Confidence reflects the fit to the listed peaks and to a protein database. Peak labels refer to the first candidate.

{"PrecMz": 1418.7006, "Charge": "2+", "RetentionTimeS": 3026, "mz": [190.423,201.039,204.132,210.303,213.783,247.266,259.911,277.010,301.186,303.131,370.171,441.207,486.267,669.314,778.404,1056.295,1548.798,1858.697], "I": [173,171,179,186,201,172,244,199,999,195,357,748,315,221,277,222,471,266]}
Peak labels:
* 301.186 = y3
* 441.207 = b4
* 1548.798 = y15
* 370.171 = b3
* 486.267 = PGIFA internal
* 778.404 = y7
* 669.314 = b6
* 204.132 = y2
Possible sequences:
  (+42.01)-VNNALDYQTNIPGIFAIGDVNTYPGK (low, 40%)
Precursor neutral mass: 2835.387 Da

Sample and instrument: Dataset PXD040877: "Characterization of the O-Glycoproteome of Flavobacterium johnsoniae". Sample origin: Flavobacterium johnsoniae UW101. Experimental condition: strain: UW101; material: soluble fraction; extract: SDS-PAGE gel bands, trypsin digest. Enzyme: trypsin. Mass spectrometer: Orbitrap Fusion Lumos.